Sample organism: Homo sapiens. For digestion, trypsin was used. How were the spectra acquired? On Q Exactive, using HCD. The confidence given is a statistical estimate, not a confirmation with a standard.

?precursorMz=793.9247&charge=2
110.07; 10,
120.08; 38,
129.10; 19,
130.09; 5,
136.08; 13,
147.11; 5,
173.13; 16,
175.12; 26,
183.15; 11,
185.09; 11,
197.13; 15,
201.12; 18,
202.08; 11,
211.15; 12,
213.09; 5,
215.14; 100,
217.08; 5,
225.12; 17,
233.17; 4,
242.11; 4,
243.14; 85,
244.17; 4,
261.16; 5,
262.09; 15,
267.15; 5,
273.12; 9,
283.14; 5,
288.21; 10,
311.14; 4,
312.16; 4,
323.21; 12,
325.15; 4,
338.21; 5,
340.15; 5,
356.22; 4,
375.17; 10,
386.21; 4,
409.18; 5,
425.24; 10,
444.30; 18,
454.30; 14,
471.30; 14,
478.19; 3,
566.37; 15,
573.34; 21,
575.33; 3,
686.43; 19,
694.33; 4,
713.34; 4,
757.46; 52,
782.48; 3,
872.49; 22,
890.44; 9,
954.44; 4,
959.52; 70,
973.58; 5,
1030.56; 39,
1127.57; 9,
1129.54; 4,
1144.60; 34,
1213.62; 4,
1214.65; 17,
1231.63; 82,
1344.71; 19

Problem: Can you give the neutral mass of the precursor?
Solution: Taking the proton mass 1.00728 off the m/z and then multiplying by 2 gives 1585.835 Da.

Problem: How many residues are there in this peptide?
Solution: 14 residues in total.

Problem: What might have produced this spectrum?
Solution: ELISNASDALEK[Formyl]LR (good)

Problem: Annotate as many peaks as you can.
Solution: 173.13 (int(IS-CO)) | 175.12 (y1) | 201.12 (int(IS)) | 202.08 (int(SN)) | 215.14 (a2) | 225.12 (b2-H2O) | 243.14 (b2) | 273.12 (int(SNA)) | 288.21 (y2) | 338.21 (b3-H2O) | 356.22 (b3) | 425.24 (b4-H2O) | 444.30 (y3) | 573.34 (y4) | 686.43 (y5) | 757.46 (y6) | 872.49 (y7) | 959.52 (y8) | 1030.56 (y9) | 1127.57 (y10-NH3) | 1144.60 (y10) | 1213.62 (y11-H2O) | 1231.63 (y11) | 1344.71 (y12)

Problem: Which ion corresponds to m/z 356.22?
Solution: m/z 356.22 is b3: the first 3 residues (ELI), charge 1+.

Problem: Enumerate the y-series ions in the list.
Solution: y1, y2, y3, y4, y5, y6, y7, y8, y9, y10, y11 and y12.